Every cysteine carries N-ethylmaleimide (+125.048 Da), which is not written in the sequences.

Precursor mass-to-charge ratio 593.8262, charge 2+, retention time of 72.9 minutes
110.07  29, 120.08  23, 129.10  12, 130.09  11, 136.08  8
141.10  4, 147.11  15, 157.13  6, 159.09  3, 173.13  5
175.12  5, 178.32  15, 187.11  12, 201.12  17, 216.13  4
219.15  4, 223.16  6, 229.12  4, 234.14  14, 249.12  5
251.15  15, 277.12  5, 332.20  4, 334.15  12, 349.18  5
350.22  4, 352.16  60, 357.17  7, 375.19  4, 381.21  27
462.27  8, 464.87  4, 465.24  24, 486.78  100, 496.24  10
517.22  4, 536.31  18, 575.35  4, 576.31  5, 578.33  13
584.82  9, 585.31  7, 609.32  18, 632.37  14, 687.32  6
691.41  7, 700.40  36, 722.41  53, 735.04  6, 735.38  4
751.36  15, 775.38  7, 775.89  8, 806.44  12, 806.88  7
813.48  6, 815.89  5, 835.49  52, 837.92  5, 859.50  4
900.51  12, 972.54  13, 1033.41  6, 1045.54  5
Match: DVHILLDFSK
Confidence: near certain
Alternative assignments: nothing close
PTMs: none | Theoretical neutral mass: 1185.6394 Da | Matched intensity: 70% | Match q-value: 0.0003 | Neutral mass: 1185.638 Da | Order taken from the database: none
Interpreted peaks:
110.07  29 (imm. H), 120.08  23 (imm. F), 129.10  12 (y1-H2O), 130.09  11 (y1-NH3), 136.08  8 (unassigned)
141.10  4 (unassigned), 147.11  15 (y1), 157.13  6 (unassigned), 159.09  3 (unassigned), 173.13  5 (unassigned)
175.12  5 (unassigned), 178.32  15 (unassigned), 187.11  12 (a2), 201.12  17 (int. LD-CO), 216.13  4 (y2-H2O)
219.15  4 (unassigned), 223.16  6 (int. HI-CO), 229.12  4 (int. LD), 234.14  14 (y2), 249.12  5 (unassigned)
251.15  15 (int. HI), 277.12  5 (unassigned), 332.20  4 (unassigned), 334.15  12 (b3-H2O), 349.18  5 (unassigned)
350.22  4 (unassigned), 352.16  60 (b3), 357.17  7 (unassigned), 375.19  4 (unassigned), 381.21  27 (y3)
462.27  8 (unassigned), 464.87  4 (unassigned), 465.24  24 (b4), 486.78  100 (y8^2), 496.24  10 (y4)
517.22  4 (unassigned), 536.31  18 (y9^2), 575.35  4 (unassigned), 576.31  5 (unassigned), 578.33  13 (b5)
584.82  9 (prec-H2O^2), 585.31  7 (prec-NH3^2), 609.32  18 (y5), 632.37  14 (unassigned), 687.32  6 (unassigned)
691.41  7 (b6), 700.40  36 (unassigned), 722.41  53 (y6), 735.04  6 (unassigned), 735.38  4 (unassigned)
751.36  15 (unassigned), 775.38  7 (unassigned), 775.89  8 (unassigned), 806.44  12 (b7), 806.88  7 (unassigned)
813.48  6 (unassigned), 815.89  5 (unassigned), 835.49  52 (y7), 837.92  5 (unassigned), 859.50  4 (unassigned)
900.51  12 (unassigned), 972.54  13 (y8), 1033.41  6 (unassigned), 1045.54  5 (unassigned)

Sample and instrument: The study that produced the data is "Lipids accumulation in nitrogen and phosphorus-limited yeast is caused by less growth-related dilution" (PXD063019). Species listed for the study: Yarrowia lipolytica and Rhodotorula toruloides. Conditions of this sample: strain: IFO0880; material: cells; method: label-free data-dependent acquisition, Orbitrap Fusion Lumos. Digestion: trypsin. Note that fragmentation was by HCD.